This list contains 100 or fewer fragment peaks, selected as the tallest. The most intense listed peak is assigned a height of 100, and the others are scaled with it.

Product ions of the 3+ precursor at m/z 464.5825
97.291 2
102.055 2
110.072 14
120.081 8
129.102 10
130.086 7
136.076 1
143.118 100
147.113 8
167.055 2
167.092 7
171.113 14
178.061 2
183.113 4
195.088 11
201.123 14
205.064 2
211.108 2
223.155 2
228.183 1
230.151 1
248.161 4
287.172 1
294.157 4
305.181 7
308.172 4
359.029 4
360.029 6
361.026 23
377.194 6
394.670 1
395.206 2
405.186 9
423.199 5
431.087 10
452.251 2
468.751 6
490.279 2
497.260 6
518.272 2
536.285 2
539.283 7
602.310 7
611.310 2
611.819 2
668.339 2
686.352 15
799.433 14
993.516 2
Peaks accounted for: imm(E) = 102.06, imm(H) = 110.07, imm(F) = 120.08, y1-H2O = 129.10, y1-NH3 = 130.09, a2 = 143.12, y1 = 147.11, int GH-CO = 167.09, b2 = 171.11, int GH = 195.09, y2-H2O = 230.15, y2 = 248.16, y3-H2O = 287.17, int VGH = 294.16, y3 = 305.18, int GHI = 308.17, int EVGH = 423.20, y4 = 452.25, y8^2+ = 468.75, y9^2+ = 497.26, y5 = 539.28, y11-H2O^2+ = 602.31, y11^2+ = 611.31, y6-H2O = 668.34, y6 = 686.35, y7 = 799.43, y9 = 993.52
What it could be: {"GIEVGHIFSFGTK": 0.99}
Modifications: none
Mass error: +0.8 ppm
Matched intensity: 72%
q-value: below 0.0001
Source protein: Proline--tRNA ligase (proS, B8GWT1)

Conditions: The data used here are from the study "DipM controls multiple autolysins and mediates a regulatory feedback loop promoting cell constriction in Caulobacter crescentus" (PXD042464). The origin of the sample is Caulobacter vibrioides. Sample details: strain: NA1000 derivative; material: cells; extract: anti-FLAG co-immunoprecipitation after formaldehyde crosslinking. The sample was digested using trypsin. Measured on Q Exactive Plus (HCD).